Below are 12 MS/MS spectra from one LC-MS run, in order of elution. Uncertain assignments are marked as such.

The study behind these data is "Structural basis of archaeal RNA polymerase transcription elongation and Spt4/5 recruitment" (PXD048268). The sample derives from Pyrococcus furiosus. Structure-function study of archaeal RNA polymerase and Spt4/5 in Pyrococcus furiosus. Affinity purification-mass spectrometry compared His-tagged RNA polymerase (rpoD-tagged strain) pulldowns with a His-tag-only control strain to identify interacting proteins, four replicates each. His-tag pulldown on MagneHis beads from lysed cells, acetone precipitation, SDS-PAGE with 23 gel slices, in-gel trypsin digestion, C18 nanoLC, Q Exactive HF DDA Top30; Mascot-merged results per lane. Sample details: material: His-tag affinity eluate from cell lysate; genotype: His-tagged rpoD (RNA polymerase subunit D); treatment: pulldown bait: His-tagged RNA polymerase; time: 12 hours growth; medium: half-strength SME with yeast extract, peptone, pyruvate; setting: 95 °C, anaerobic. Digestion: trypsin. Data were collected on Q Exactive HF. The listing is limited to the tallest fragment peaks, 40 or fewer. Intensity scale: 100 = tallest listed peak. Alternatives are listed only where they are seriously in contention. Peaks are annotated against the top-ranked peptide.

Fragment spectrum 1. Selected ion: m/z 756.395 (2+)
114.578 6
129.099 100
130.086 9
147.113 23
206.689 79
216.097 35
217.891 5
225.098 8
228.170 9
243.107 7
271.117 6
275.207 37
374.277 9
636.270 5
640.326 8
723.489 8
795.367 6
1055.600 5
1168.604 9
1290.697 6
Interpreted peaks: 147.113 y1 | 275.207 y2 | 374.277 y3 | 723.489 y6 | 216.097 b2 | 130.086 y1-NH3
Candidate: TNQNTDDHLVVKK (prob. 0.90)
Mods: none
Order not fixed by the main ion series: T1-N2, Q3-D7, H8-V10

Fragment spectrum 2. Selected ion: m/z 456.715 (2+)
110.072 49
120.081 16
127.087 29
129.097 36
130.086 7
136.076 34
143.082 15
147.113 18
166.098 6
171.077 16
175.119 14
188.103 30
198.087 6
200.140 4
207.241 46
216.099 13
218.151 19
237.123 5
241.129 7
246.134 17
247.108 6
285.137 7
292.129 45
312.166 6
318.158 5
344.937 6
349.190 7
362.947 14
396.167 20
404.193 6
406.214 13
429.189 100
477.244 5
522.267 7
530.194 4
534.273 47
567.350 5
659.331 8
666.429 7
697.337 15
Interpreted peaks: 147.113 y1 | 218.151 y2 | 349.190 y3 | 406.214 y4 | 534.273 y6 | 697.337 y7 | 216.099 b2 | 130.086 y1-NH3 | 200.140 y2-H2O | 198.087 b2-H2O | 188.103 a2 | 292.129 YGA internal | 136.076 imm Y
Candidate: NTYGAGMAK (prob. 0.99)
Mods: none
Order not fixed by the main ion series: N1-T2, G4-A5

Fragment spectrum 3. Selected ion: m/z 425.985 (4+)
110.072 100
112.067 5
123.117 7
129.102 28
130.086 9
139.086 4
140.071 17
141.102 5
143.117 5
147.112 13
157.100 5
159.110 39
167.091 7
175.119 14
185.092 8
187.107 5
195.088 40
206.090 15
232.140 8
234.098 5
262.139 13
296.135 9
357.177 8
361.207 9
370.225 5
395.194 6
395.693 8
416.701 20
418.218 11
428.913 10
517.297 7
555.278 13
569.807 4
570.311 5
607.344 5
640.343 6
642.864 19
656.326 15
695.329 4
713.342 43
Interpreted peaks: 147.112 y1 | 262.139 y2 | 361.207 y3 | 517.297 y5 | 607.344 y11^2 | 642.864 y12^2 | 428.913 y12^3 | 129.102 y1-H2O | 130.086 y1-NH3
Candidate: ETSVAVRPSEKGVVDK (prob. 0.90)
Mods: none
Order not fixed by the main ion series: E1-V4, V6-K11, G12-V13

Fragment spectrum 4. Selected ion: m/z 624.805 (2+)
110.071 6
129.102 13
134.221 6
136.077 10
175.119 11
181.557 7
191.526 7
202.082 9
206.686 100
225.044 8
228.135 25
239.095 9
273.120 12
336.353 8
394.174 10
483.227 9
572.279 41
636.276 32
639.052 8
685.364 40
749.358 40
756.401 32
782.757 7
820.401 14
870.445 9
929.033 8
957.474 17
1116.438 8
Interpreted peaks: 175.119 y1 | 636.276 y5 | 749.358 y6 | 820.401 y7 | 228.135 b3 | 572.279 y5-CH4SO | 685.364 y6-CH4SO | 756.401 y7-CH4SO | 870.445 y8-CH4SO | 957.474 y9-CH4SO | 483.227 b6-NH3 | 273.120 SNA internal
Candidate: GGLSNALNEM[Oxidation]AR (prob. 0.90)
Mods: oxidation on M10
Order not fixed by the main ion series: G1-L3, S4-N5, N8-A11

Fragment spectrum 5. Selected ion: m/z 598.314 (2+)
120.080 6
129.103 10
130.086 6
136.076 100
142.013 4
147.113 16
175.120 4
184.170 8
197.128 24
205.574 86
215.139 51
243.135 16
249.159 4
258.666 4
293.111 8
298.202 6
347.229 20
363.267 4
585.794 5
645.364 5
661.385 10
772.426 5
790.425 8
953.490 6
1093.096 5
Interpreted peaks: 147.113 y1 | 347.229 y3 | 661.385 y6 | 790.425 y7 | 953.490 y8 | 243.135 b2 | 129.103 y1-H2O | 130.086 y1-NH3 | 772.426 y7-H2O | 215.139 a2 | 293.111 YE internal | 136.076 imm Y
Candidate: ELYENTVTVK (prob. 0.99)
Mods: none
Order not fixed by the main ion series: E1-L2, N5-V7, T8-V9

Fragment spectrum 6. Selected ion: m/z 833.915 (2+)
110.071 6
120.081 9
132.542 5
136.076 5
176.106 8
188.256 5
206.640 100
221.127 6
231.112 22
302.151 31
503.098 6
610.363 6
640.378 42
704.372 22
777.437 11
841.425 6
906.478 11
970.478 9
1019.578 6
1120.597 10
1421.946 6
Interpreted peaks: 704.372 y6 | 841.425 y7 | 970.478 y8 | 640.378 y6-CH4SO | 777.437 y7-CH4SO | 906.478 y8-CH4SO | 231.112 b2-H2O | 302.151 b3-H2O | 221.127 a2 | 110.071 imm H | 120.081 imm F | 136.076 imm Y
Candidate: FTAYTIEHPITM[Oxidation]AR (prob. 0.60); something unlisted (prob. 0.40)

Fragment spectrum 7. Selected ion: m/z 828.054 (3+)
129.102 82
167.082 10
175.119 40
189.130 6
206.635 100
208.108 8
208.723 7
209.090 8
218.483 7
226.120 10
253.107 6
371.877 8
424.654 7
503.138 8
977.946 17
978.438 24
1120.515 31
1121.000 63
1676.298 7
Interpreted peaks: 175.119 y1 | 977.946 y15^2 | 1120.515 y18^2 | 226.120 b2-NH3
Candidate: KNPSTPMMTVYLDEEHRYDR (prob. 0.60); something unlisted (prob. 0.40)

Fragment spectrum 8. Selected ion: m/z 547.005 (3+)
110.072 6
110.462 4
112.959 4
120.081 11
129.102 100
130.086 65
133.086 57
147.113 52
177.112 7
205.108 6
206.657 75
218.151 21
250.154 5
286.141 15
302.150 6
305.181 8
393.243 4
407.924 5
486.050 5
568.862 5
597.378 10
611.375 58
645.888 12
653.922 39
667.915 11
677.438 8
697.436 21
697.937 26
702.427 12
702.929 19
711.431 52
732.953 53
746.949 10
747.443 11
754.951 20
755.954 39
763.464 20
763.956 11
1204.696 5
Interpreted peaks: 147.113 y1 | 218.151 y2 | 305.181 y3 | 677.438 y12^2 | 763.464 y14^2 | 286.141 b3 | 611.375 b11^2 | 667.915 b12^2 | 711.431 b13^2 | 746.949 b14^2 | 129.102 y1-H2O | 130.086 y1-NH3 | 754.951 y14-NH3^2 | 702.427 b13-H2O^2 | 702.929 b13-NH3^2
Candidate: IGDLVRARIINISAK (prob. 0.90)
Mods: none
Order not fixed by the main ion series: G2-D3, L4-N11

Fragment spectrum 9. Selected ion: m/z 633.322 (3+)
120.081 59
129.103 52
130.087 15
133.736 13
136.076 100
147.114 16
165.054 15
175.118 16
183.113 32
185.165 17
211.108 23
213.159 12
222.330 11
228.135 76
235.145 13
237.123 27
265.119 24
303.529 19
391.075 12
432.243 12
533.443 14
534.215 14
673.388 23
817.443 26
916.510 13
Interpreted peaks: 147.114 y1 | 432.243 y4 | 673.388 y6 | 916.510 y8 | 228.135 b2 | 129.103 y1-H2O | 130.087 y1-NH3 | 211.108 b2-NH3 | 237.123 TY-CO internal | 265.119 TY internal | 120.081 imm F | 136.076 imm Y
Candidate: LNFTYVDEDKIQEGVK (prob. 0.90)
Mods: none
Order not fixed by the main ion series: L1-N2, F3-E8, D9-K10, I11-Q12, E13-V15

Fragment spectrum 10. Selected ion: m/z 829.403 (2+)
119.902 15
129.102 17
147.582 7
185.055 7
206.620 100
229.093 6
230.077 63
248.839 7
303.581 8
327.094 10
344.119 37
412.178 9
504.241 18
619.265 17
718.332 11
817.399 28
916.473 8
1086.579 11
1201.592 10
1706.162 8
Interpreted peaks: 504.241 y4 | 619.265 y5 | 718.332 y6 | 817.399 y7 | 916.473 y8 | 1086.579 y10 | 1201.592 y11 | 230.077 b2 | 344.119 b3 | 129.102 y1-H2O | 327.094 b3-NH3 | 229.093 NN internal
Candidate: DNNIDGLVVVDENNK (prob. 0.99)
Mods: none
Order not fixed by the main ion series: D1-N2, G6-L7, E12-K15

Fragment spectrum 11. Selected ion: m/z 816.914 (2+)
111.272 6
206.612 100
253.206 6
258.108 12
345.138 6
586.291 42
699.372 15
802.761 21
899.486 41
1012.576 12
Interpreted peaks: 586.291 y5 | 699.372 y6 | 899.486 y8 | 1012.576 y9 | 345.138 b3 | 258.108 EQ internal
Candidate: SEQEFLSLLPENAR (prob. 0.90)
Mods: none
Order not fixed by the main ion series: S1-Q3, E4-F5, S7-L8, P10-R14

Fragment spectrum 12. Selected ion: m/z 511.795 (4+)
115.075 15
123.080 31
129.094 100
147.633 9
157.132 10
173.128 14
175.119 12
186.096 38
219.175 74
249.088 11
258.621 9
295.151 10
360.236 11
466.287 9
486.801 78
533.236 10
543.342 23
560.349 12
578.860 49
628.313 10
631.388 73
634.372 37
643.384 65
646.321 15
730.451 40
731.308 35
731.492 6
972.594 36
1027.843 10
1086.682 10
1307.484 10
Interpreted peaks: 175.119 y1 | 360.236 y3 | 560.349 y5 | 631.388 y6 | 730.451 y7 | 972.594 y10 | 486.801 y10^2 | 543.342 y11^2 | 578.860 y12^2 | 643.384 y13^2 | 249.088 b2 | 533.236 b5 | 646.321 b6 | 634.372 y13-H2O^2 | 628.313 b6-H2O
Candidate: M[Oxidation]TVGQLIEAIGGKVASLKGR (prob. 0.99)
Mods: oxidation on M1
Order not fixed by the main ion series: M1-T2, V3-Q5, G11-K13, S16-L17, K18-G19